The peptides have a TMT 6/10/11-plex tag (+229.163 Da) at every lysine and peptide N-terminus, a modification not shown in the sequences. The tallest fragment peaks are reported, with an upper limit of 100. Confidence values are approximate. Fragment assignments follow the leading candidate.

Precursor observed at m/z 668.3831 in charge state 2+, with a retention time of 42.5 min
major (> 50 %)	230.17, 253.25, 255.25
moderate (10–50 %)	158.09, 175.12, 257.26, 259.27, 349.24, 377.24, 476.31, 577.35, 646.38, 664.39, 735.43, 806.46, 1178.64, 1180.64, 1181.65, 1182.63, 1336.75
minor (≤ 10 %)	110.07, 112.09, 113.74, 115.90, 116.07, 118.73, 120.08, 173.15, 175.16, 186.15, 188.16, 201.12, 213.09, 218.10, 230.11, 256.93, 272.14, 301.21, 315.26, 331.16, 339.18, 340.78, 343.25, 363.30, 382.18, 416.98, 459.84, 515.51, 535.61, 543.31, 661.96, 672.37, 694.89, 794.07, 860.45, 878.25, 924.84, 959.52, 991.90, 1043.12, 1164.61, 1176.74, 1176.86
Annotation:
175.12  y_1 +R
672.37  y_6
860.45  y_8 +TS
959.52  y_9 +V
377.24  b_1 +F
476.31  b_2 +V
577.35  b_3 +T
664.39  b_4 +S
735.43  b_5 +A
806.46  b_6 +A
158.09  y_1-NH3
272.14  y_2-NH3
646.38  b_4-H2O
349.24  a_1
230.11  int. SAA
331.16  int. TSAA
112.09  immonium R-NH3
120.08  immonium F
230.17  intact tag
Top candidate: FVTSAAIQNR
Confidence: 0.99
Modifications: only the fixed ones; Chemical formula: C56[13C]4H99N16[15N]O17; Monoisotopic mass: 1334.7509 Da; Intensity explained: 39%; Backbone bonds with an ion: 7 of 9; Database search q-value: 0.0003; Measured neutral mass: 1334.752 Da

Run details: Taxonomy: Lathyrus oleraceus subsp. oleraceus. Sample details: material: seed protein isolate. The digestion used trypsin. The instrument was Q Exactive.